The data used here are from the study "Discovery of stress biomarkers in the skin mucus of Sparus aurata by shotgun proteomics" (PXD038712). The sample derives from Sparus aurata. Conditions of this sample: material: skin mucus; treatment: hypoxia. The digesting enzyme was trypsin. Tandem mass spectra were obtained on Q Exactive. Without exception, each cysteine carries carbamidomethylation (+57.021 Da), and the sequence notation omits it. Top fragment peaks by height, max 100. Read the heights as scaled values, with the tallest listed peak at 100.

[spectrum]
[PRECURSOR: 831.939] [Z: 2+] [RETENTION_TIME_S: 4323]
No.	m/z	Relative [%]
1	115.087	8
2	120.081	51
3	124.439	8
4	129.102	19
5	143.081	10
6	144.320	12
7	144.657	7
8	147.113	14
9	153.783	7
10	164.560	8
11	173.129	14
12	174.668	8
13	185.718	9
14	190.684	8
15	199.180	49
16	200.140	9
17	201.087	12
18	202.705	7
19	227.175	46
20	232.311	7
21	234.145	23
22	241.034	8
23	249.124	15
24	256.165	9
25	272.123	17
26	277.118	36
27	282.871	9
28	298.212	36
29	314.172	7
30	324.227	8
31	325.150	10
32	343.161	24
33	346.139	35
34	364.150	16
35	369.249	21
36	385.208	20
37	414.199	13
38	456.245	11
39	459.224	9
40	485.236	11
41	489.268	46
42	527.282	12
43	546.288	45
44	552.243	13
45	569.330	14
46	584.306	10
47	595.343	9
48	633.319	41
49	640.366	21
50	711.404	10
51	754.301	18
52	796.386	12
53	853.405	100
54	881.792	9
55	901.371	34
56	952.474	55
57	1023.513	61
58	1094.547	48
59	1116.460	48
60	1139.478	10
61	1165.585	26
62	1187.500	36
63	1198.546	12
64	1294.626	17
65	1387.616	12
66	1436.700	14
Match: LLAAEAAAVGYSGPGTSK
Estimated probability: 99%
Explained intensity: 59% | Cleavages seen: 14 of 17 | Protein match: Desmoplakin b (LOC115591463, A0A671W225) | Position in protein: 1576-1593 | Taxon: Sparus aurata
Assigned peaks:
  853.405 y9+
  1023.513 y11+
  952.474 y10+
  199.180 a2+
  1094.547 y12+
  227.175 b2+
  489.268 y5+
  546.288 y6+
  633.319 y7+
  298.212 b3+
  1165.585 y13+
  343.161 int AAEA
  234.145 y2+
  369.249 b4+
  640.366 b7+
  385.208 int LAAE
  129.102 y1-H2O+
  272.123 int AAE
  1294.626 y14+
  147.113 y1+
  569.330 b6+
  1436.700 y16+
  201.087 int AE
  796.386 y8+
  711.404 b8+
  143.081 int AA
  256.165 int LAA
  115.087 int AA-CO